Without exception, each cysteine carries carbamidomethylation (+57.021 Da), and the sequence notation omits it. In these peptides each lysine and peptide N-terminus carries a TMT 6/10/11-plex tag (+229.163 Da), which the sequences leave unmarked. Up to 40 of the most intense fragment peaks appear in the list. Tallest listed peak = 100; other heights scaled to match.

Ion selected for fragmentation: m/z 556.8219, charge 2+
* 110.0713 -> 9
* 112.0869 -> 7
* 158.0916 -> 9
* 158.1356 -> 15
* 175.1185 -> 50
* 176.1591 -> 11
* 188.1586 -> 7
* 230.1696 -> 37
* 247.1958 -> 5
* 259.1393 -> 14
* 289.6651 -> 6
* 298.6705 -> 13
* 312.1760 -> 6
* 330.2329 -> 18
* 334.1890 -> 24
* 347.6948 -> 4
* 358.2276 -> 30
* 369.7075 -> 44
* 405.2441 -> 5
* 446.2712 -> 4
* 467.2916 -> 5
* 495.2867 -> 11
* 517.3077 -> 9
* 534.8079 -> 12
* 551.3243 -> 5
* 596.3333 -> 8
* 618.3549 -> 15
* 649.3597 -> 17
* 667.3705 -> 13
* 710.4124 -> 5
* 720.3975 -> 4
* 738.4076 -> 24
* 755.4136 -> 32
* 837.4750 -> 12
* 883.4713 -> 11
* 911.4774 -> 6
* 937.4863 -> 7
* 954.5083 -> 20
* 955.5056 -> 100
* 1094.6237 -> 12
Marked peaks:
y1+ 175.1185
y4+ 446.2712
y5+ 517.3077
y6+ 618.3549
y7+ 755.4136
b1+ 358.2276
b2+ 495.2867
b3+ 596.3333
b4+ 667.3705
b4++ 334.1890
b5+ 738.4076
b5++ 369.7075
b6+ 837.4750
y1-NH3+ 158.0916
y2-NH3+ 259.1393
b4-H2O+ 649.3597
b5-H2O+ 720.3975
a1+ 330.2329
a2+ 467.2916
a5+ 710.4124
immonium H 110.0713
immonium R-NH3 112.0869
tag ion 230.1696
Plausible peptides:
1) QHTAAVTR (99%)
Mods: only the fixed ones
Error: -0.8 ppm
Explained intensity: 62%
Bond coverage: 7 of 7
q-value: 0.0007
Species: Nematostella vectensis
Neutral mass: 1111.629 Da

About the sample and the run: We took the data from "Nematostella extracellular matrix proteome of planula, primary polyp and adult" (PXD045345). The sample was sourced from Nematostella vectensis. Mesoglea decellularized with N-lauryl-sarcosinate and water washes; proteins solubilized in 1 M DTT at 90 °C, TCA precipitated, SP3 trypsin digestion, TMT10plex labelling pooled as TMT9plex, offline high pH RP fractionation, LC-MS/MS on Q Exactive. Proteins were cut into peptides with trypsin. Instrument: Q Exactive.